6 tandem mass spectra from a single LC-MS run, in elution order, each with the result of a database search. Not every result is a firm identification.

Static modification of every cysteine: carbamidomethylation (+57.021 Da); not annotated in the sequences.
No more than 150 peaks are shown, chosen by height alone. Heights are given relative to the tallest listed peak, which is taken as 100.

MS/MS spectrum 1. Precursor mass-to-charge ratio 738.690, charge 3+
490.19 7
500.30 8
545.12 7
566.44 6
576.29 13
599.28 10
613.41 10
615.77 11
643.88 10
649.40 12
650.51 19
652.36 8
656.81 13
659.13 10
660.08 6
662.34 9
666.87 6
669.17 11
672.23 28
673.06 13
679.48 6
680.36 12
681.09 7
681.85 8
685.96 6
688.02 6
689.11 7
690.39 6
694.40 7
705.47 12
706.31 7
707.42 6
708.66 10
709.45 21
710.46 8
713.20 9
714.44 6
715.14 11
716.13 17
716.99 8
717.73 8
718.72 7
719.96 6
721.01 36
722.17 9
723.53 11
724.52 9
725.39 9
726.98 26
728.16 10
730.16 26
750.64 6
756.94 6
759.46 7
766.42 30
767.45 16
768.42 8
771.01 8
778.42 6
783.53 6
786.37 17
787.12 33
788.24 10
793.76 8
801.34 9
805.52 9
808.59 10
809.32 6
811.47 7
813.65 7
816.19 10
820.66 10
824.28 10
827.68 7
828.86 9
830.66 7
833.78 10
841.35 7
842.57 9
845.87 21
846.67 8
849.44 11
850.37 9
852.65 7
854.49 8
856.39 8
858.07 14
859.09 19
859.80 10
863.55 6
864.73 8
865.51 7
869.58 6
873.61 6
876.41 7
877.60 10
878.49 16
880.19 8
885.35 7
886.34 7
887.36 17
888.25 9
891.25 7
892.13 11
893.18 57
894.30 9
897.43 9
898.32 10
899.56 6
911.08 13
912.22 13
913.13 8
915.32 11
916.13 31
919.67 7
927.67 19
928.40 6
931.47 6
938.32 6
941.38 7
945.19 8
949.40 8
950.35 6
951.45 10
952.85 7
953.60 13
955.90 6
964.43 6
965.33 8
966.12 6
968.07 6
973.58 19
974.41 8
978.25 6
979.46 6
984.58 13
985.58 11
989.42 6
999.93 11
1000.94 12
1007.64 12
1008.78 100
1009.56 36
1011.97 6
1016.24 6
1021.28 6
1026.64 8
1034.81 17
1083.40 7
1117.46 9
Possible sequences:
* TLN(+0.98)QSSDELQLSMGNAMFVK (prob. 35%)
* TLNQ(+0.98)SSDELQLSMGNAMFVK (prob. 20%)
* TLNQSSDELQ(+0.98)LSMGNAMFVK (prob. 15%)
The site of the modification is ambiguous.
Identified fragments under the best match: [(766.42, "y7"), (709.45, "y6"), (845.87, "b16^2"), (767.45, "y7+i"), (984.58, "y9"), (615.77, "b11^2"), (613.41, "y11^2"), (897.43, "y8"), (1117.46, "b10"), (710.46, "y6+i"), (876.41, "b8"), (989.42, "b9")]

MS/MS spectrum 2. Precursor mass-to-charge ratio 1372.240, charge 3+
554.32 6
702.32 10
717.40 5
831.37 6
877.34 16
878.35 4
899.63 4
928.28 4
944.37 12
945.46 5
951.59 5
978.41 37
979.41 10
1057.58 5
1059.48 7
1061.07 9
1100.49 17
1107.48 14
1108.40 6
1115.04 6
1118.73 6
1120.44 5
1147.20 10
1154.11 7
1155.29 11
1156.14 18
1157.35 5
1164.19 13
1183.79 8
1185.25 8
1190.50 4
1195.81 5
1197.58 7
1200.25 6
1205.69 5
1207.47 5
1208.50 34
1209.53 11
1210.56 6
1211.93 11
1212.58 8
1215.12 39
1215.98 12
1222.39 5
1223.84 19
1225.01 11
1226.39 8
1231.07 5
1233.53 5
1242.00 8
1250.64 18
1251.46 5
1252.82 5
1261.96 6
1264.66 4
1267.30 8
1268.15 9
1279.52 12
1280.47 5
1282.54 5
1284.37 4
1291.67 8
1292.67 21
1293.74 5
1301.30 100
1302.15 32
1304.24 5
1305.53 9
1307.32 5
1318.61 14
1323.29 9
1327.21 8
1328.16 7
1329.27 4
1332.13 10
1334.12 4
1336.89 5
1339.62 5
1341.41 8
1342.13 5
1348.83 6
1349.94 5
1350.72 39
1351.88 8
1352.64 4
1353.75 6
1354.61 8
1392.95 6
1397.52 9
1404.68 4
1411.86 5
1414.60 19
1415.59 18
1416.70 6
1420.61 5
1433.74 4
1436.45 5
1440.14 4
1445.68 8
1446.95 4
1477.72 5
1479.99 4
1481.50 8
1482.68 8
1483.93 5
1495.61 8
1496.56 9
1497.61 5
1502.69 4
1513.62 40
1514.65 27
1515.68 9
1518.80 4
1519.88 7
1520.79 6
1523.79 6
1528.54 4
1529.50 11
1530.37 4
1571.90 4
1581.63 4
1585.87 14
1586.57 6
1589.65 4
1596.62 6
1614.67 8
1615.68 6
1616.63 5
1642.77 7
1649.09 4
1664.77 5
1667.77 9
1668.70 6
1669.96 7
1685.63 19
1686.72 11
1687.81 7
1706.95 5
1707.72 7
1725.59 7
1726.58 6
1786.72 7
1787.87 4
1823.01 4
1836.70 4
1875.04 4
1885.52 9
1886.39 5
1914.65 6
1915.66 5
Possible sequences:
* CDPTEVELDNQIVTATQSNICDEDSATETCYTYDR at M+1 (prob. 35%)
* CDPTEVELDN(+0.98)QIVTATQSNICDEDSATETCYTYDR (prob. 30%)
* CDPTEVELDNQ(+0.98)IVTATQSNICDEDSATETCYTYDR (prob. 25%)
Identified fragments under the best match: [(1301.30, "y22^2"), (1513.62, "b13"), (1215.12, "y20^2"), (1350.72, "y23^2"), (978.41, "y7"), (1208.50, "y9"), (1514.65, "b13+i"), (1685.63, "b15"), (1414.60, "b12"), (1250.64, "y21^2"), (1415.59, "b12+i"), (1100.49, "y18^2"), (877.34, "y6"), (1107.48, "y8"), (1585.87, "y27^2"), (1279.52, "y10"), (944.37, "b8"), (1209.53, "y9+i"), (1686.72, "b15+i"), (702.32, "b6"), (979.41, "y7+i"), (1885.52, "y15"), (1397.52, "b12-NH3"), (1496.56, "b13-NH3"), (1667.77, "b15-H2O"), (1481.50, "y12"), (1614.67, "b14"), (1482.68, "y12+i"), (1725.59, "y14"), (1059.48, "b9"), (1786.72, "b16"), (1108.40, "y8+i"), (1615.68, "b14+i"), (1726.58, "y14+i"), (1115.04, "b20^2"), (831.37, "b7"), (1280.47, "y10+i"), (1886.39, "y15+i"), (1497.61, "b13-NH3+i"), (945.46, "b8+i"), (717.40, "y5"), (1190.50, "y9-H2O"), (878.35, "y6+i"), (1787.87, "b16+i")]

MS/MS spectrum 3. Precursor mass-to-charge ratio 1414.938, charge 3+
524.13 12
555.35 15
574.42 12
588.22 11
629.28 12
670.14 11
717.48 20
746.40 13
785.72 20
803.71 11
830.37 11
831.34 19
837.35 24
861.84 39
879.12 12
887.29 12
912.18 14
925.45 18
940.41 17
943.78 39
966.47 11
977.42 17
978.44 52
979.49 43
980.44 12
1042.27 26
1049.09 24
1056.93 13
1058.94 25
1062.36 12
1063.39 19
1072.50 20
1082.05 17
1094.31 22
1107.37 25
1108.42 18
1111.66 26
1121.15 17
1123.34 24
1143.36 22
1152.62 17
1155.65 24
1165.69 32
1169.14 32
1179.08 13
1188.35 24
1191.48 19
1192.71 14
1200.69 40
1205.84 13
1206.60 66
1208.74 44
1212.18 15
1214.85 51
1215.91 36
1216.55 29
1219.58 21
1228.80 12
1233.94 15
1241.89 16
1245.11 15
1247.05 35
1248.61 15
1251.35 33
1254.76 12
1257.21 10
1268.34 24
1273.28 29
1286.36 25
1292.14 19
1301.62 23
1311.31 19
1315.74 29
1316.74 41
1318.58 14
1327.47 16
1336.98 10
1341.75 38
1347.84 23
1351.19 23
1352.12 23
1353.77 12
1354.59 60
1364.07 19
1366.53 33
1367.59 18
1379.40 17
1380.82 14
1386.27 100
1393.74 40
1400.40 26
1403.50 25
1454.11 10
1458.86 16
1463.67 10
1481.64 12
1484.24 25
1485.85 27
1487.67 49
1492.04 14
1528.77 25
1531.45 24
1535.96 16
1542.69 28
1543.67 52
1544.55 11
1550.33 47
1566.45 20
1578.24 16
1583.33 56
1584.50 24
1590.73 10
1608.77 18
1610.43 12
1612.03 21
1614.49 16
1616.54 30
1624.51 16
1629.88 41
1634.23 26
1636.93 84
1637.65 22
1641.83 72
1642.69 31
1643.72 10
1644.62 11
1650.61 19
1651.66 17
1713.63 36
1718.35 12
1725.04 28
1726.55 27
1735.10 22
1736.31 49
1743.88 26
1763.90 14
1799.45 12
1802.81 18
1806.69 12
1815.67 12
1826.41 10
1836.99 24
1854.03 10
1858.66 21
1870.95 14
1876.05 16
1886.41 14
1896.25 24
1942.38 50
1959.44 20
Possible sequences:
* KCDPTEVELDNQIVTATQSN(+0.98)ICDEDSATETCYTYDR (prob. 30%)
* KCDPTEVELDNQIVTATQ(+0.98)SNICDEDSATETCYTYDR (prob. 15%)
* KCDPTEVELDNQIVTATQSNICDEDSATETCYTYDR at M+1 (prob. 10%)
* KCDPTEVELDNQ(+0.98)IVTATQSNICDEDSATETCYTYDR (prob. 10%)
Identified fragments under the best match: [(1641.83, "b14"), (978.44, "y7"), (1208.74, "y9"), (1251.35, "y21^2"), (1366.53, "y11"), (1542.69, "b13"), (1107.37, "y8"), (1528.77, "y26^2"), (1123.34, "b20^2"), (1351.19, "y23^2"), (1301.62, "b11 or y22^2"), (717.48, "y5"), (1072.50, "b9"), (1367.59, "y11+i"), (1108.42, "y8+i"), (1763.90, "b31^2"), (1481.64, "y12"), (830.37, "b7")]

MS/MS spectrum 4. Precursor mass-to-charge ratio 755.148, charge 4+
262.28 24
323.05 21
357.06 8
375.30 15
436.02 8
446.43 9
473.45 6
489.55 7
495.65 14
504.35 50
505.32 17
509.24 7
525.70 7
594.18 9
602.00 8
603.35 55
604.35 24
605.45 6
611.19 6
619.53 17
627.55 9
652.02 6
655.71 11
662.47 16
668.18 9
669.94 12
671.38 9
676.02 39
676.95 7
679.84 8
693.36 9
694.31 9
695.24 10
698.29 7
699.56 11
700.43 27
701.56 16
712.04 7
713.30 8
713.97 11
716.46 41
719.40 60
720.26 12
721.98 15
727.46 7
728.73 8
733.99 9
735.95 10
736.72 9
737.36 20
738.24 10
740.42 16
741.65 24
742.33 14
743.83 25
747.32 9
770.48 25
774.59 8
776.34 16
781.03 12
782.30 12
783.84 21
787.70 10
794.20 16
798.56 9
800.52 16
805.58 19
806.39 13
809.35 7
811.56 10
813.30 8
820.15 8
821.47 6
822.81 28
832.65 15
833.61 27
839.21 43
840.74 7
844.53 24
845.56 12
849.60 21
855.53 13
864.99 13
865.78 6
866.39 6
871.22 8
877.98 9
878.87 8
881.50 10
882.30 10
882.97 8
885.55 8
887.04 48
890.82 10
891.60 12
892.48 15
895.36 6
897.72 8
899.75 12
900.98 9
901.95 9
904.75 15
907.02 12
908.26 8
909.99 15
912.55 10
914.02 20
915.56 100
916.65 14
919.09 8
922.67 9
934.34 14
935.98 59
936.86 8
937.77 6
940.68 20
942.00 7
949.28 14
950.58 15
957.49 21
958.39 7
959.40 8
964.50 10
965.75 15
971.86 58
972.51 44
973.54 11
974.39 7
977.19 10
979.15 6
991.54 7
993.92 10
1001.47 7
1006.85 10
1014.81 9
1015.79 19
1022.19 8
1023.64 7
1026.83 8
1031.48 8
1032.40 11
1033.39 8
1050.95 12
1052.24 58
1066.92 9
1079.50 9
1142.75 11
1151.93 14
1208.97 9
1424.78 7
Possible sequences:
* VVHAVEVALATFNAESN(+0.98)GSYLQLVEISR (prob. 95%)
Calculated monoisotopic mass: 3016.5506 Da
Order not shown by the fragments: V1-A8, L9-T11, N13-A14, N17-L21, S27-R28
Identified fragments: [(603.35, "y5"), (504.35, "y4"), (716.46, "y6"), (262.28, "y2"), (604.35, "y5+i"), (844.53, "y7"), (805.58, "b8"), (505.32, "y4+i"), (619.53, "b12^2"), (776.34, "b15^2"), (375.30, "y3"), (845.56, "y7+i"), (1142.75, "y21^2 or b22-H2O^2"), (964.50, "y17^2"), (798.56, "y14^2"), (1022.19, "b20-H2O^2"), (820.15, "b16^2"), (712.04, "b14^2")]

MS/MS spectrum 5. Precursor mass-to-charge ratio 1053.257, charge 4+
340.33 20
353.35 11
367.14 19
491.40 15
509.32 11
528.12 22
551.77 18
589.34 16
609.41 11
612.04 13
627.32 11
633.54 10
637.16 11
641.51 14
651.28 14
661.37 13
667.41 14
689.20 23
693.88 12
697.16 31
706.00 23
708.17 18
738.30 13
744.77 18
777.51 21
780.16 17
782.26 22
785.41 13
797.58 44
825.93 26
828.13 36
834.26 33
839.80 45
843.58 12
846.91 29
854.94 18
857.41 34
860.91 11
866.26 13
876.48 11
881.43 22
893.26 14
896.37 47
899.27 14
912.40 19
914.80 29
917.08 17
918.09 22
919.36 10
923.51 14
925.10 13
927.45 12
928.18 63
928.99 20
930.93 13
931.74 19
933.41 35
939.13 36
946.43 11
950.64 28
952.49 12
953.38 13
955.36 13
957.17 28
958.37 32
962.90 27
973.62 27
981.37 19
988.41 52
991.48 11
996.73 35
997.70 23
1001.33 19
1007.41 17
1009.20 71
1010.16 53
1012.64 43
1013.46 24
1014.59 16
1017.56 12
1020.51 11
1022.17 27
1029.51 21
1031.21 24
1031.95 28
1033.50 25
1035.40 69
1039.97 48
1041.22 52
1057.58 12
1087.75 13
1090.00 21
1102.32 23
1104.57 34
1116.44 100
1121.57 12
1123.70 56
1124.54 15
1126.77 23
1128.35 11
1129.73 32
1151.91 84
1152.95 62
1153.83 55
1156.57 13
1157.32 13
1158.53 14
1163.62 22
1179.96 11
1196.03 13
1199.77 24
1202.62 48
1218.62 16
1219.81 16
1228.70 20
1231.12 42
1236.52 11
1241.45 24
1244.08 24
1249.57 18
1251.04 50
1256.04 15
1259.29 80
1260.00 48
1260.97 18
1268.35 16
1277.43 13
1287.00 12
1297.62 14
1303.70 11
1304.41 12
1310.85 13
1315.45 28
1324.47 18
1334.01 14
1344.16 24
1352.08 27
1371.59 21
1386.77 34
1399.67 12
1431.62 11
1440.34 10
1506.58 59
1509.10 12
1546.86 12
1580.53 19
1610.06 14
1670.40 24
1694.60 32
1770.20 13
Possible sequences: unidentified

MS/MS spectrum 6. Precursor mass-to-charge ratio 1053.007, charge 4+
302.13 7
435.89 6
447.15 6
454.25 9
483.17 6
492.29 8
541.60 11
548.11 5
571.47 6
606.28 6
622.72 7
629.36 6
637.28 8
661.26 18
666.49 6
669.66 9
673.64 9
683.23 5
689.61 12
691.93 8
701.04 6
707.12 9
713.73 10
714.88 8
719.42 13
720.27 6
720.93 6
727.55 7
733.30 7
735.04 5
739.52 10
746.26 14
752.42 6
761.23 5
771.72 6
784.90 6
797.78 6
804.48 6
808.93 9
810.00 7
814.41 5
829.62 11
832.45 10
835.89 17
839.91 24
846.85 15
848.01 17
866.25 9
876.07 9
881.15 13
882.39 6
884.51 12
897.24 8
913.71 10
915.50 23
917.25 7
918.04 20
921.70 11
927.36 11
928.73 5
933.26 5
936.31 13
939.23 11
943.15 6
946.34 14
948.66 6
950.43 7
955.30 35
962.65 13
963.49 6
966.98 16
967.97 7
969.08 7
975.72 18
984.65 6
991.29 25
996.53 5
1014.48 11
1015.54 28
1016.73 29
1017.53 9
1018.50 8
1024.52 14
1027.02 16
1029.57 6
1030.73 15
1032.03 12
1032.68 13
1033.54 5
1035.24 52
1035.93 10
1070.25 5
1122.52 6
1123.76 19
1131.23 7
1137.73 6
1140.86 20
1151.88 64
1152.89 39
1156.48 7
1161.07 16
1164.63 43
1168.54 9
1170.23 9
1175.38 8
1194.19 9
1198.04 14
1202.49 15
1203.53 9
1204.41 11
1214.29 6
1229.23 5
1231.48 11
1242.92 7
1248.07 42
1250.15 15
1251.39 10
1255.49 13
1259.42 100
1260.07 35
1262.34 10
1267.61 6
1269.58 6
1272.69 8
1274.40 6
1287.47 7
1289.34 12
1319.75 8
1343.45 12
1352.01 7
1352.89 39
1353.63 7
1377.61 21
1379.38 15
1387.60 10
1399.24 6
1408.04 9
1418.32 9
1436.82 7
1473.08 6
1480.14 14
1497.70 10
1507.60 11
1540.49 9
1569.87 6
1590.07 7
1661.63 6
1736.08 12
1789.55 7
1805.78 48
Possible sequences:
* YFAHSILTVSEEEWNTGETYTCVVAHEALPNRVTER (prob. 85%)
Calculated monoisotopic mass: 4207.9909 Da
Order not shown by the fragments: Y1-S5, T8-V9, S10-E12, E13-W14, N15-T16, G17-T21, C22-A28, L29-R36
Identified fragments: [(1259.42, "y22^2"), (1151.88, "y20^2"), (1164.63, "y30^3"), (839.91, "y22^3"), (915.50, "b8-H2O"), (1377.61, "b12"), (846.85, "b14^2"), (1032.68, "b9"), (719.42, "b6"), (689.61, "b12^2"), (1014.48, "b9-H2O"), (832.45, "b7"), (876.07, "y15^2"), (720.27, "b6+i"), (984.65, "y8"), (606.28, "b5"), (814.41, "b7-H2O"), (1033.54, "b9+i")]

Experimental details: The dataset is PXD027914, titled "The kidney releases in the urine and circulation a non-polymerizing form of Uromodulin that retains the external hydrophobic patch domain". The sample under study is from Homo sapiens. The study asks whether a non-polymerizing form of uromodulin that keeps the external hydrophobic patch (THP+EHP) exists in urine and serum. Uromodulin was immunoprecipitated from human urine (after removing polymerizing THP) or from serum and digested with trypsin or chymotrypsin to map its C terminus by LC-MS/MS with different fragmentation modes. The sample: method: Orbitrap Fusion Lumos, trypsin digest, CID. Proteins were cut into peptides with trypsin. The technique used to fragment the peptides was CID. Fragment m/z values are accurate only to about 0.5.